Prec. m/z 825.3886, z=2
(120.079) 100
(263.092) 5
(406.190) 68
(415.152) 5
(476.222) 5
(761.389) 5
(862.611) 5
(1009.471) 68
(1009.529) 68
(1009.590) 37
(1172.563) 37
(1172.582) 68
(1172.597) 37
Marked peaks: 120.079 is Imm-F, 406.190 is y_4, 1009.529 is y_9, 1172.582 is y_10, 263.092 is b_2, 761.389 is y_7
ID: FDNTYFTELLSGDK, strong, 90%
PTMs: none
Calculated mass: 1648.7621 Da
Error: +0.4 ppm
Share of listed intensity explained: 62%
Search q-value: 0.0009
Precursor neutral mass: 1648.763 Da
Order taken from the database: F1-D2, N3-T4, F6-T7, E8-L10, S11-K14

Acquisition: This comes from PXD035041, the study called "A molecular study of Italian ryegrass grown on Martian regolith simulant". The sample comes from Lolium multiflorum. Tissues lysed with the PreOmics iST kit and BeatBox homogenizer (high intensity for roots), Bradford quantification, 50 µg protein digested; nanoLC (Eksigent NanoLC-425) coupled to TripleTOF 6600+. Sample conditions: material: root. Proteolysis: trypsin. MS/MS acquired on TripleTOF 6600.